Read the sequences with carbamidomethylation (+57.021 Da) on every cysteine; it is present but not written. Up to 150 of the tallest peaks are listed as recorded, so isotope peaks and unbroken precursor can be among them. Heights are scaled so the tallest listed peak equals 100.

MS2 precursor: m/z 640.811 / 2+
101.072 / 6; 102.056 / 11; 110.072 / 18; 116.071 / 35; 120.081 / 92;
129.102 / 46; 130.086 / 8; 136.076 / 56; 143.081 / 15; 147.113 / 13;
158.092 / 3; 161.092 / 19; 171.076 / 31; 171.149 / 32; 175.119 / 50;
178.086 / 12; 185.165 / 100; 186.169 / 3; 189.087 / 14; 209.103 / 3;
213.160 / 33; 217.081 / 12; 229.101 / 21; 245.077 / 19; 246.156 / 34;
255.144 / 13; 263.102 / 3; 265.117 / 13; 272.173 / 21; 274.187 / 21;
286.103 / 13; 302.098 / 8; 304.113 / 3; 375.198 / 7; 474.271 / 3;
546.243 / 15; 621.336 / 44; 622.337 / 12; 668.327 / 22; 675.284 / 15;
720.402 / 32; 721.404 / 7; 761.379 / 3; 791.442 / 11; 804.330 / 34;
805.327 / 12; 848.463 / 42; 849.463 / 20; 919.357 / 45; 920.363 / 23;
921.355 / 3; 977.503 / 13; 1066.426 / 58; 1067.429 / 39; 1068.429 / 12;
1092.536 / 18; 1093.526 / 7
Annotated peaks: 175.119: y1 | 246.156: y2 | 375.198: y3 | 474.271: y4 | 621.336: y5 | 720.402: y6 | 791.442: y7 | 848.463: y8 | 977.503: y9 | 1092.536: y10 | 189.087: b2 | 304.113: b3 | 158.092: y1-NH3 | 171.076: b2-H2O | 286.103: b3-H2O | 161.092: a2 | 302.098: DEG internal | 102.056: Imm-E | 120.081: Imm-F | 622.337: y5 M+1 | 721.404: y6 M+1 | 849.463: y8 M+1
Best hit: STDEGAVFVEAR, secure
Elemental formula: C54H85N15O21
Backbone bonds with an ion: 10 of 11
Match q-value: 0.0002
Residues the ladder does not order: S1-T2
Further peaks fit a co-eluting peptide: VLFDEECNPR (2+), giving 213.160: b2 | 272.173: y2 | 546.243: y4 | 675.284: y5 | 804.330: y6 | 919.357: y7 | 1066.426: y8

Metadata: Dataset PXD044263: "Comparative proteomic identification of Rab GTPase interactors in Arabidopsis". The sample under study is from Arabidopsis thaliana. Experimental condition: strain: Col-0; material: roots; treatment: naphthyl acetic acid; dose: 5 µM; time: 3 days after treatment (17 days growth); medium: 0.3x Murashige and Skoog, 1% sucrose, liquid; extract: anti-GFP co-immunoprecipitation of crosslinked microsomes. The digest was prepared with trypsin. The instrument in this experiment was Q Exactive.